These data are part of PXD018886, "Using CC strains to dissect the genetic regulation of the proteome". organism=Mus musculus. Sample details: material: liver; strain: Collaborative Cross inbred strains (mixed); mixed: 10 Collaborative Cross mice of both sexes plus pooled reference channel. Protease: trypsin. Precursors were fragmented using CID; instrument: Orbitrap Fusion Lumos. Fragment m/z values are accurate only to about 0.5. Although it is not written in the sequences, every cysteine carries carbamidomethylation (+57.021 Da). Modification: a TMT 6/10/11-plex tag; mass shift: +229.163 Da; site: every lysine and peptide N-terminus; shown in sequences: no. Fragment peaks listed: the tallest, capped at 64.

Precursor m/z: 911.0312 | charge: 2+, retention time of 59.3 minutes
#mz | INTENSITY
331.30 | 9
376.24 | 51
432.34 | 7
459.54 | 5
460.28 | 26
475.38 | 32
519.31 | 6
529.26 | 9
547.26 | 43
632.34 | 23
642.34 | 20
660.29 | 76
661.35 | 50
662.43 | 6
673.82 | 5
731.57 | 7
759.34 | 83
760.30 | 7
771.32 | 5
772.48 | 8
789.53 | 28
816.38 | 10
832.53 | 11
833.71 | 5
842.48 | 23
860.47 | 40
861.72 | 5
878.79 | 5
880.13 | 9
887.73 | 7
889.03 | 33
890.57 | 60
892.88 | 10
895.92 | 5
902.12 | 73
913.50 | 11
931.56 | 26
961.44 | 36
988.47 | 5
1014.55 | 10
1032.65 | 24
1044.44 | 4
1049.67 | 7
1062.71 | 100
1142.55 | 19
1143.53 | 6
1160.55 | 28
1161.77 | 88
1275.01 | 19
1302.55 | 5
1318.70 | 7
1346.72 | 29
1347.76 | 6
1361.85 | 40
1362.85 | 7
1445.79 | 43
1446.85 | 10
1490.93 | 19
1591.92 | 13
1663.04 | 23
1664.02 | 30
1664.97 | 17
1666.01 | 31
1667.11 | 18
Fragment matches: b1 (331.30); y1 (376.24); a2 (432.34); b2 (460.28); y2 (475.38); a3 (519.31); b3-H2O (529.26); b3 (547.26); a4 (632.34); b4-H2O (642.34); b4 (660.29); a5 (731.57); b5 (759.34); b5 M+1 (760.30); y4-NH3 (772.48); y4 (789.53); a6 (832.53); b6-H2O (842.48); b6 (860.47); y5 (890.57); prec-H2O^2 (902.12); b7-H2O (913.50); b7 (931.56); y6 (961.44); b8-H2O (1014.55); b8 (1032.65); y7 (1062.71); b9-H2O (1142.55); b9 (1160.55); y8 (1161.77); a10 (1318.70); b10 (1346.72); b10 M+1 (1347.76); y10 (1361.85); y10 M+1 (1362.85); b11 (1445.79); b11 M+1 (1446.85); y11 (1490.93)
Leading candidate: TESIVTATQWVK [99%]
Modified residues: only the fixed ones
Chemical formula: C77[13C]8H139N17[15N]2O24
Calculated mass: 1820.0449 Da
Intensity explained: 77%
Bonds covered: 11 of 11
Neutral mass: 1820.048 Da